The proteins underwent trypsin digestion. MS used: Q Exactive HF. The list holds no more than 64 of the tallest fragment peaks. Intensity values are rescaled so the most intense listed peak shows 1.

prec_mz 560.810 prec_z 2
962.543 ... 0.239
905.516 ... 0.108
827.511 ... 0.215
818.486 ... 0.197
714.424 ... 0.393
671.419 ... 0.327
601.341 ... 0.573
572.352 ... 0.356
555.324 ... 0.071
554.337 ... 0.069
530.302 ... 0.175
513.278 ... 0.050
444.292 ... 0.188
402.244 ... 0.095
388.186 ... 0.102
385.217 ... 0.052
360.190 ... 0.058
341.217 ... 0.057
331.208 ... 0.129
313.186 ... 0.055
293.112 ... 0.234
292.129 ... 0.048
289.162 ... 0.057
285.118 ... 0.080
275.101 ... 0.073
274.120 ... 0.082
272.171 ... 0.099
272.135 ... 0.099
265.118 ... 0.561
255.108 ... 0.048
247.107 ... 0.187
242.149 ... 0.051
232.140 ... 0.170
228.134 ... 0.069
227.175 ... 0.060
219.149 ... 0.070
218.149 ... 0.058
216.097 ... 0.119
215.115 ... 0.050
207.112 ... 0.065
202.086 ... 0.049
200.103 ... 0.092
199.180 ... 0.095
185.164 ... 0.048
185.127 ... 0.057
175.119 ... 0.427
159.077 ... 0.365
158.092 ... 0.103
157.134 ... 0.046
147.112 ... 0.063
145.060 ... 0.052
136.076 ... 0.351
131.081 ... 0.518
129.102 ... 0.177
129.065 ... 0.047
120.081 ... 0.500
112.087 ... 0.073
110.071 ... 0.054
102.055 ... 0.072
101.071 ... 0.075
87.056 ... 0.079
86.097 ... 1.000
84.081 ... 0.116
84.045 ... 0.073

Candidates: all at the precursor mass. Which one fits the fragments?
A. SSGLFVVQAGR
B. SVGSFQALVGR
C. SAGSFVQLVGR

C (SAGSFVQLVGR). Looking at matched b and y ions, we get 3 for A, 4 for B and 11 for C.

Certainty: 99%
Peak assignments:
mz,ion
86.097,immonium L/I
131.081,a2+
120.081,immonium F
175.119,y1+
159.077,b2+
572.352,y5+
671.419,y6+
962.543,y9+
818.486,y7+
444.292,y4+
232.140,y2+
331.208,y3+
216.097,b3+
905.516,y8+
158.092,y1-NH3+
274.120,internal GSF-H2O
285.118,b4-H2O+
101.071,immonium Q
84.045,immonium Q-NH3
112.087,immonium R-NH3
555.324,y5-NH3+
228.134,internal VQ
341.217,internal VQL
145.060,internal GS
242.149,internal QL
215.115,y2-NH3+
292.129,internal GSF
129.065,internal AG